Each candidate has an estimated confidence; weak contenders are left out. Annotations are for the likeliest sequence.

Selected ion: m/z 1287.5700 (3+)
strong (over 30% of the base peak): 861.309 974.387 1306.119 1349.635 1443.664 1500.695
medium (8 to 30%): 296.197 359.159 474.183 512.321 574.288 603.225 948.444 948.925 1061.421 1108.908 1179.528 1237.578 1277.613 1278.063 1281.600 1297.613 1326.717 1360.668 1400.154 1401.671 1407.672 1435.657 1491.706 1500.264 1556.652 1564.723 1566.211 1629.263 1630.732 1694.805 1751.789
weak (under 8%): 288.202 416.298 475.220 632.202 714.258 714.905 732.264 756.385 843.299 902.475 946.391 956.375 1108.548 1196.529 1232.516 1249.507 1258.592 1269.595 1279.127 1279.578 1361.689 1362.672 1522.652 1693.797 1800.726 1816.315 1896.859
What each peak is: 416.298: y3 | 902.475: y7 | 1360.668: y11 | 1693.797: y14 | 948.444: y16 2+ | 1179.528: y20 2+ | 1306.119: y23 2+ | 1349.635: y24 2+ | 1400.154: y25 2+ | 1443.664: y26 2+ | 1564.723: y28 2+ | 1629.263: y29 2+ | 359.159: b3 | 474.183: b4 | 603.225: b5 | 732.264: b6 | 861.309: b7 | 974.387: b8 | 1061.421: b9 | 1249.507: b11 | 1297.613: y23-NH3 2+ | 1491.706: y27-NH3 2+ | 714.258: b6-H2O | 843.299: b7-H2O | 956.375: b8-H2O | 1694.805: y14 13C
Best hit: TQEDEEEISTSPGVSEFVSDAFDAC(cam)NLNQEDLRK at M+1 (90%)
Modified residues: carbamidomethylation on C25 | Bond coverage: 15 of 33

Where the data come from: This one is from Homo sapiens. The sample: material: glioblastoma cell line cells. Fragmentation used: HCD.